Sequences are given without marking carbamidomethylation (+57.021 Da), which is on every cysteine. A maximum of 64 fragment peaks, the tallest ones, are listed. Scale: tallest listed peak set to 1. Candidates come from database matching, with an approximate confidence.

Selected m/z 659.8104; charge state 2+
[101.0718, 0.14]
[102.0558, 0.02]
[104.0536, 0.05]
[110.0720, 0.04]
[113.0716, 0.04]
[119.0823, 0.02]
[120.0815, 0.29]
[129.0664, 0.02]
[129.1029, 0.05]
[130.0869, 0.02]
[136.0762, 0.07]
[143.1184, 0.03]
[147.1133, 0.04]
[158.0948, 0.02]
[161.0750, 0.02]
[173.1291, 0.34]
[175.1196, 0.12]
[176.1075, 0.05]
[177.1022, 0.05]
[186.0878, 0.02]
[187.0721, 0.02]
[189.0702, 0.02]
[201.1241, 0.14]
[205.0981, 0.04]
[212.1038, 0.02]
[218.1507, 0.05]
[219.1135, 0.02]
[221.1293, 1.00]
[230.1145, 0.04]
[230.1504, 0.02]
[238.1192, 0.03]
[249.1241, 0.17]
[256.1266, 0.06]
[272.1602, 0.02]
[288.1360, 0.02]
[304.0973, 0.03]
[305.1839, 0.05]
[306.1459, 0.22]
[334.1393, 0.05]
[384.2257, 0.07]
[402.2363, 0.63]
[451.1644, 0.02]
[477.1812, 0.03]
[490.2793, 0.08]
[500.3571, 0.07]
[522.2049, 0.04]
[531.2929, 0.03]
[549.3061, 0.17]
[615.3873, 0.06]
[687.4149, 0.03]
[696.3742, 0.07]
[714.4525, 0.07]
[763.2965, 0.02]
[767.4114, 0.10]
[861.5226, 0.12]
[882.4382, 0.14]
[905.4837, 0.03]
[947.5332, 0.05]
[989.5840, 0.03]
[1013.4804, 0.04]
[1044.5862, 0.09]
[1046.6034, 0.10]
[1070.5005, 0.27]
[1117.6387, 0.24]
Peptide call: TFGMDAFFPSAK (near certain)
PTMs: none | Monoisotopic mass: 1317.6064 Da | Mass error: -0.1 ppm | Explained intensity: 64% | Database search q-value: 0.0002 | Protein match: Pyruvate dehydrogenase E1 component (aceE1, A0ABY3Z6V9) | Residues: 542-553 | Taxon: Streptomyces rimosus
Peak labels:
[101.0718, 0.14] <none>
[102.0558, 0.02] <none>
[104.0536, 0.05] <imm M>
[110.0720, 0.04] <none>
[113.0716, 0.04] <none>
[119.0823, 0.02] <none>
[120.0815, 0.29] <imm F>
[129.0664, 0.02] <none>
[129.1029, 0.05] <y1-H2O+>
[130.0869, 0.02] <y1-NH3+>
[136.0762, 0.07] <none>
[143.1184, 0.03] <none>
[147.1133, 0.04] <y1+>
[158.0948, 0.02] <none>
[161.0750, 0.02] <int. GM-CO>
[173.1291, 0.34] <none>
[175.1196, 0.12] <none>
[176.1075, 0.05] <none>
[177.1022, 0.05] <int. FG-CO>
[186.0878, 0.02] <none>
[187.0721, 0.02] <int. DA>
[189.0702, 0.02] <int. GM>
[201.1241, 0.14] <y2-NH3+>
[205.0981, 0.04] <int. FG>
[212.1038, 0.02] <none>
[218.1507, 0.05] <y2+>
[219.1135, 0.02] <int. AF>
[221.1293, 1.00] <a2+>
[230.1145, 0.04] <none>
[230.1504, 0.02] <none>
[238.1192, 0.03] <none>
[249.1241, 0.17] <b2+>
[256.1266, 0.06] <none>
[272.1602, 0.02] <none>
[288.1360, 0.02] <b3-H2O+>
[304.0973, 0.03] <int. GMD>
[305.1839, 0.05] <y3+>
[306.1459, 0.22] <b3+>
[334.1393, 0.05] <int. DAF>
[384.2257, 0.07] <y4-H2O+>
[402.2363, 0.63] <y4+>
[451.1644, 0.02] <int. FGMD>
[477.1812, 0.03] <none>
[490.2793, 0.08] <none>
[500.3571, 0.07] <none>
[522.2049, 0.04] <none>
[531.2929, 0.03] <y5-H2O+>
[549.3061, 0.17] <y5+>
[615.3873, 0.06] <none>
[687.4149, 0.03] <none>
[696.3742, 0.07] <y6+>
[714.4525, 0.07] <none>
[763.2965, 0.02] <none>
[767.4114, 0.10] <y7+>
[861.5226, 0.12] <none>
[882.4382, 0.14] <y8+>
[905.4837, 0.03] <none>
[947.5332, 0.05] <none>
[989.5840, 0.03] <none>
[1013.4804, 0.04] <y9+>
[1044.5862, 0.09] <none>
[1046.6034, 0.10] <none>
[1070.5005, 0.27] <y10+>
[1117.6387, 0.24] <none>

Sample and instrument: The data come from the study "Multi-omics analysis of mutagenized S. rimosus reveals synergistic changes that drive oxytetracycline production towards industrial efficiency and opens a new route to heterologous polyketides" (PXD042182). This sample is of Streptomyces rimosus subsp. rimosus origin. Conditions of this sample: material: cells. Digestion enzyme: trypsin. The mass spectrometer used for acquisition was Q Exactive HF. Note that fragments of known charge are reported as if singly charged.